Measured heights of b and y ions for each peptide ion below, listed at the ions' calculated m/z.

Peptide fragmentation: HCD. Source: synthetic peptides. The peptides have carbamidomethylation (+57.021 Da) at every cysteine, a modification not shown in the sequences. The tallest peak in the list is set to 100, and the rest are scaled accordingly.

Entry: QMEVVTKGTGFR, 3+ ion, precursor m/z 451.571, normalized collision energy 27
175.119 4 y1
260.106 3 b2
322.187 2 y2
333.190 26 y6(2+)
379.209 13 y3
383.714 47 y7(2+)
389.149 2 b3
433.248 83 y8(2+)
480.257 12 y4
482.782 45 y9(2+)
488.217 1 b4
537.278 100 y5
547.304 50 y10(2+)
612.824 14 y11(2+)
665.373 22 y6
766.421 23 y7
865.489 7 y8

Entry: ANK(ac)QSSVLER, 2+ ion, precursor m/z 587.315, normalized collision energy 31
175.119 14 y1
186.087 11 b2
304.162 13 y2
356.193 48 b3
417.246 21 y3
484.251 3 b4
494.775 32 y8(2+)
516.314 11 y4
551.796 5 y9(2+)
571.283 1 b5
603.346 26 y5
690.378 100 y6
818.437 71 y7
988.542 23 y8

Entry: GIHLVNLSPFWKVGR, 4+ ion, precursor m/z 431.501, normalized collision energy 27
175.119 2 y1
232.140 4 y2
297.173 12 y7(3+)
308.172 7 b3
317.687 2 b6(2+)
323.195 2 y5(2+)
326.184 2 y8(3+)
331.209 9 y3
374.229 3 b7(2+)
396.729 12 y6(2+)
417.745 2 b8(2+)
421.256 8 b4
445.256 100 y7(2+)
459.304 13 y4
488.772 44 y8(2+)
520.324 9 b5
545.314 10 y9(2+)
602.335 4 y10(2+)
634.367 19 b6
645.383 26 y5
747.451 10 b7
792.452 10 y6
889.504 4 y7
976.536 1 y8

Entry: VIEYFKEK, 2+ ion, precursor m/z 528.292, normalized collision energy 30
147.113 6 y1
213.160 27 b2
276.163 6 y4(2+)
342.202 6 b3
404.250 8 y3
422.216 4 y6(2+)
478.758 16 y7(2+)
551.319 13 y4
714.382 27 y5
843.425 100 y6
909.472 1 b7
956.509 20 y7

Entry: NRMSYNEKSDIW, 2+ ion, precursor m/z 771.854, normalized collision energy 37
205.097 24 y1
271.151 19 b2
318.181 12 y2
402.192 9 b3
489.224 17 b4
555.753 26 b9(2+)
613.267 90 b10(2+)
652.287 36 b5
766.330 53 b6
895.373 100 b7
1023.468 39 b8
1110.500 5 b9
1225.527 41 b10

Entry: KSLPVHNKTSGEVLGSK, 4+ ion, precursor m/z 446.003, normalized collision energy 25
147.113 15 y1
202.629 15 y4(2+)
216.134 7 b2
234.145 11 y2
252.163 11 y5(2+)
291.166 74 y3
329.218 7 b3
331.703 7 b6(2+)
404.250 100 y4
419.558 30 y12(3+)
426.271 11 b4
426.898 19 b12(3+)
439.235 4 y9(2+)
459.921 15 b13(3+)
484.932 59 y14(3+)
503.282 4 y10(2+)
503.319 33 y5
522.626 15 y15(3+)
525.340 11 b5
545.634 7 b16(3+)
551.637 44 y16(3+)
560.304 26 y11(2+)
639.844 52 b12(2+)
689.383 44 y7
726.894 48 y14(2+)
776.415 7 y8
877.463 7 y9

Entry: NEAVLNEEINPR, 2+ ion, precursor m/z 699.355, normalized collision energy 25
244.093 46 b2
272.172 23 y2
315.130 66 b3
386.215 22 y3
414.198 39 b4
492.759 3 y8(2+)
499.299 11 y4
527.282 10 b5
542.293 2 y9(2+)
577.812 4 y10(2+)
628.341 14 y5
641.325 2 b6
757.384 17 y6
770.368 4 b7
871.427 56 y7
899.411 3 b8
984.511 100 y8
1012.495 4 b9
1083.579 36 y9
1126.537 4 b10
1154.616 28 y10

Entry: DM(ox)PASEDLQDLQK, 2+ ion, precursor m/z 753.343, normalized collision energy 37
147.113 27 y1
263.070 100 b2
275.171 26 y2
360.122 11 b3
388.255 35 y3
431.159 7 b4
503.282 50 y4
518.192 1 b5
622.312 11 y11(2+)
631.341 26 y5
744.425 36 y6
859.452 24 y7
988.495 17 y8
1075.527 55 y9
1146.564 29 y10
1243.616 40 y11